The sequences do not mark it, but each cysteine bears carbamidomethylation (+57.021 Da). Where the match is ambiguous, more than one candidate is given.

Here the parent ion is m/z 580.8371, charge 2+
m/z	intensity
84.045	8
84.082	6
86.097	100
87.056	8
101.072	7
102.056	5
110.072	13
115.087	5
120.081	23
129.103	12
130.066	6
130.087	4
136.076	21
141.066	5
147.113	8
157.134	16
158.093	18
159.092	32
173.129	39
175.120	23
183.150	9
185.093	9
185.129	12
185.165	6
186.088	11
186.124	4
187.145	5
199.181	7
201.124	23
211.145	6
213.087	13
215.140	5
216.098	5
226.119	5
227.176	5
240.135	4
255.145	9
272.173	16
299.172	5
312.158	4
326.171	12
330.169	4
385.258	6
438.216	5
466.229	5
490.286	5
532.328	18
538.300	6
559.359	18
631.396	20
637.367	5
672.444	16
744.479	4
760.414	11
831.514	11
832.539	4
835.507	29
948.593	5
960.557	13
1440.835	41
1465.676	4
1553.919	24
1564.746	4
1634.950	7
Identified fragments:
m/z 175.120: y1
m/z 272.173: y2
m/z 385.258: y3
m/z 532.328: y4
m/z 631.396: y5
m/z 744.479: y6
m/z 831.514: y7
m/z 960.557: y8
m/z 201.124: b2
m/z 330.169: b3
m/z 158.093: y1-17
m/z 255.145: y2-17
m/z 312.158: b3-18
m/z 173.129: a2
m/z 183.150: internal-IP-28
m/z 211.145: internal-IP
m/z 84.045: immonium E-18
m/z 86.097: immonium L/I
m/z 102.056: immonium E
m/z 120.081: immonium F
Peptide candidates:
  SLESLVFIPR 0.99
Calculated mass: 1159.6601 Da | Error: -0.4 ppm | Bonds covered: 8 of 9 | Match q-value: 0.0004 | Protein match: Methyltransferase domain-containing protein (SMACR_09004, A0A8S8ZZT5) | Protein's organism: Sordaria macrospora

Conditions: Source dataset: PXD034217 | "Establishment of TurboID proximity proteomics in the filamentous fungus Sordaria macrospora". The biological material was derived from Sordaria macrospora. Conditions of this sample: material: mycelium; medium: Sordaria Westergaard's medium with 50 nM biotin and 40 mg/L arginine; time: 4 days growth; treatment: biotin boost 10 µM, 30 min; extract: biotin affinity purification (Strep-Tactin). Proteolysis was carried out with trypsin. Instrument: Q Exactive HF. Multiply charged fragments may be listed at their singly charged m/z, since the data were charge-deconvoluted.